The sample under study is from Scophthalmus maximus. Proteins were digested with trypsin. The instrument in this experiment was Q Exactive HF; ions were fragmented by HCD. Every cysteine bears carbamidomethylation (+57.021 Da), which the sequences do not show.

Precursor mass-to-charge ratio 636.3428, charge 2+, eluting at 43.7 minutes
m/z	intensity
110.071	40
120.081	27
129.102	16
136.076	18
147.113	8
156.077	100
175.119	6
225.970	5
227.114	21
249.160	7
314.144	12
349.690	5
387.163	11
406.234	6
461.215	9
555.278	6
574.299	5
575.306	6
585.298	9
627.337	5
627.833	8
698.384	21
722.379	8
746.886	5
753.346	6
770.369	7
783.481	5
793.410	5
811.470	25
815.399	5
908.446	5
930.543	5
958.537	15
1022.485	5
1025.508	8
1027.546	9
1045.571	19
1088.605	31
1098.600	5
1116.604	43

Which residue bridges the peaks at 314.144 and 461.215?
A residue mass of 147.068, that of phenylalanine (F), matches the observed gap of 147.071.

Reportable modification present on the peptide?
No, there is none to report.

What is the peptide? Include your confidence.
RDDVVILFSAH
Certainty: firm, 99%
Also possible: -

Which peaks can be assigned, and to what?
110.071,immonium H
120.081,immonium F
156.077,y_1
227.114,y_2
314.144,y_3
387.163,b_3
406.234,b_7(2+)
461.215,y_4
574.299,y_5
585.298,b_5
627.337,precursor-18(2+)
627.833,precursor-17(2+)
698.384,b_6
811.470,b_7
930.543,a_8
958.537,b_8
1027.546,b_9-18
1045.571,b_9
1088.605,a_10
1098.600,b_10-18
1116.604,b_10

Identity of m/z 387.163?
m/z 387.163 is assigned as b_3, that is, the first 3 residues (RDD), charge 1+.

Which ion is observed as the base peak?
Peak at m/z 156.077, assigned y_1: the last residue (H), charge 1+.

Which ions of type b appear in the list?
b3, b5, b6, b7, b8, b9 and b10.

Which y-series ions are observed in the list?
y1, y2, y3, y4 and y5.